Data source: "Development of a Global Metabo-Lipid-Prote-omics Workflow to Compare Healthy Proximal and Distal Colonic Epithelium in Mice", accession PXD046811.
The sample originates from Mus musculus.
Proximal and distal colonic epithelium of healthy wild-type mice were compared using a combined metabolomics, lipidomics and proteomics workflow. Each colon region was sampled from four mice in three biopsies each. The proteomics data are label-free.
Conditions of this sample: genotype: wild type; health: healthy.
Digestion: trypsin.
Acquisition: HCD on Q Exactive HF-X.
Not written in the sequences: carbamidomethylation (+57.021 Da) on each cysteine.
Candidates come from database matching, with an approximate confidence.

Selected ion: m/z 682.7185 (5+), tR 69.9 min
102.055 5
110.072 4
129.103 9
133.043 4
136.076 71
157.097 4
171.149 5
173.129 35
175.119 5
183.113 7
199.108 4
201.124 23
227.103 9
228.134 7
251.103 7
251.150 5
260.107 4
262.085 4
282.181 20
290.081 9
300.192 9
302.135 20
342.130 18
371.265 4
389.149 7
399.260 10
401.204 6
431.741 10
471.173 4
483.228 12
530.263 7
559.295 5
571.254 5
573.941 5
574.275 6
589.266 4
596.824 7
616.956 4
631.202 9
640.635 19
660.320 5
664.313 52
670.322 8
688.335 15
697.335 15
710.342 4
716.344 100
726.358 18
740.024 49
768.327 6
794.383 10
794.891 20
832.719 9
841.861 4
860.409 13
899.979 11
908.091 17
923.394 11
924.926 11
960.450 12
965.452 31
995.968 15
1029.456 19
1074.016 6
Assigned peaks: y1 +R at 175.119, y7++ at 431.741, y10++ +SKD at 596.824, y13++ +GSD at 726.358, y14++ +H at 794.891, y14+++ at 530.263, y15++ +M at 860.409, y15+++ at 573.941, y16++ +E at 924.926, y16+++ at 616.956, y17++ +A at 960.450, y17+++ at 640.635, y18++ +A at 995.968, y18+++ at 664.313, y19+++ +V at 697.335, y20++ +G at 1074.016, y20+++ at 716.344, y21+++ +A at 740.024, y22+++ +Y at 794.383, y23+++ +D at 832.719, y25+++ +PE at 908.091, b2 +VT at 201.124, b3 +V at 300.192, b4 +V at 399.260, b5 +C at 559.295, b6 +E at 688.335, b9 +PED at 1029.456, b2-H2O at 183.113, b3-H2O at 282.181, b6-H2O at 670.322, a2 at 173.129, a4 at 371.265, int(GV-CO) at 129.103, int(GV) at 157.097, int(EP-CO) at 199.108, int(EP) at 227.103, int(AGV) at 228.134, int(VC) at 260.107, int(CE-CO) at 262.085, int(CE) at 290.081, int(PED) at 342.130, int(VCE) at 389.149, int(EPED) at 471.173, immonium E at 102.055, immonium H at 110.072, immonium C(cam) at 133.043, immonium Y at 136.076, y15+++ iso1 at 574.275
What it could be: {"VTVVCEPEDYAGVAAEMHGSDSKDTSLETRR": "confident"}
Modifications: only the fixed ones; Formula: C140H225N41O54S2; Calculated monoisotopic mass: 3408.5562 Da; Precursor error: -0.0 ppm; Bond coverage: 19 of 30; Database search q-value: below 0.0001; Stretches of unproven order: V1-T2, P7-E8, G19-D21, S22-D24, T25-R30